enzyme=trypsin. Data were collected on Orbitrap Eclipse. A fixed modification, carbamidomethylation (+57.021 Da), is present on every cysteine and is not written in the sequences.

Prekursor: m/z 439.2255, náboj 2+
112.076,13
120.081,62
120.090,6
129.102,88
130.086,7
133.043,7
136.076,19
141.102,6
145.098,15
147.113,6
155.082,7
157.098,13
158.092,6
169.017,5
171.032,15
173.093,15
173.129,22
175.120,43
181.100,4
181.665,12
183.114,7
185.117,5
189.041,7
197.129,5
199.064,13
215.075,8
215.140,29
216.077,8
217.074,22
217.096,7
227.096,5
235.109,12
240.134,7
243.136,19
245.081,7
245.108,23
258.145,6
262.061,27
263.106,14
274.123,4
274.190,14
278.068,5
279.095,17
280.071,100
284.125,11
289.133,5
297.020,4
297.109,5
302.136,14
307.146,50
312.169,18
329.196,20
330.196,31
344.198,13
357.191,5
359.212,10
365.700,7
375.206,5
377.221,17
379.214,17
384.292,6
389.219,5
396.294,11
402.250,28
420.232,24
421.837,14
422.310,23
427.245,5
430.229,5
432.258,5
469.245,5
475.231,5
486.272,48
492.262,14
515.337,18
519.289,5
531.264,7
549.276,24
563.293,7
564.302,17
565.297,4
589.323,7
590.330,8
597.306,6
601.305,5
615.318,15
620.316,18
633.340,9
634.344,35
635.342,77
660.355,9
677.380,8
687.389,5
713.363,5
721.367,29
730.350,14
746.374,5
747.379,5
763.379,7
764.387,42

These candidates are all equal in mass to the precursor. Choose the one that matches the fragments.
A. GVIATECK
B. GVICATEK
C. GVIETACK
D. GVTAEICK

D fits best.

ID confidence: 0.99
Peak assignments:
ion	m/z
a2	129.102
y1-17	130.086
C(cam) immonium	133.043
y1	147.113
b2	157.098
b3-18	240.134
b3	258.145
y2	307.146
y3	420.232
prec-18(2+)	430.229
y4-18	531.264
y4	549.276
y5	620.316
y6	721.367